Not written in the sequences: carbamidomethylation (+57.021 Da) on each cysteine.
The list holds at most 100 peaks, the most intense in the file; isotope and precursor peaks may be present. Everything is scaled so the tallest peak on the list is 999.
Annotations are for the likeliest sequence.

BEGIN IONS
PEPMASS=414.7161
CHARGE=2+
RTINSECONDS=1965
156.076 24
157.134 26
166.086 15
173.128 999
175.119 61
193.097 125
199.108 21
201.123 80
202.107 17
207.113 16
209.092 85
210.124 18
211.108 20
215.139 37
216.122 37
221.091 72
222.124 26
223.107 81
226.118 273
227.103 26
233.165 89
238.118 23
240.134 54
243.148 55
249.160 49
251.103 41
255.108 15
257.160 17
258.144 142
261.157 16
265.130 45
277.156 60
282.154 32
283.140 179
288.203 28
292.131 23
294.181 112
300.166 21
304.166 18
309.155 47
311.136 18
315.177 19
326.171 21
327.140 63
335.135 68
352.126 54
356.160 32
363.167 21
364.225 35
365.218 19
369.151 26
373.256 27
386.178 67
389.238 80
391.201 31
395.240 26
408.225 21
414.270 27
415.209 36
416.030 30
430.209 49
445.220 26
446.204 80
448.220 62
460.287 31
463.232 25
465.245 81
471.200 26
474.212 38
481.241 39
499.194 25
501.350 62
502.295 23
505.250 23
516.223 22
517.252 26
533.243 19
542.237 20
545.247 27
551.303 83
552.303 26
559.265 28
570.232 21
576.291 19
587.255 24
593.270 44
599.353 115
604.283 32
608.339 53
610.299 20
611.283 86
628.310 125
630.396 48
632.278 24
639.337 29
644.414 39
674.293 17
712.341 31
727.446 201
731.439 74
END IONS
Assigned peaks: 173.128 [a2] | 628.310 [y5] | 294.181 [y2] | 611.283 [y5-NH3] | 465.245 [y4] | 201.123 [b2] | 335.135 [int. YGN] | 448.220 [y4-NH3] | 277.156 [y2-NH3] | 391.201 [y3-NH3] | 463.232 [int. YGNK] | 300.166 [int. GNK] | 408.225 [y3] | 166.086 [y1]
Best hit: SIYGNKF (prob. 75%)
Measured neutral mass: 827.418 Da

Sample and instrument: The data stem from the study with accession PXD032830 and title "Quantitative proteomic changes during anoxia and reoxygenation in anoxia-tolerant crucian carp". Experimental condition: organism: Carassius carassius. Proteolytic enzyme: trypsin. The experiment used Q Exactive as its mass spectrometer.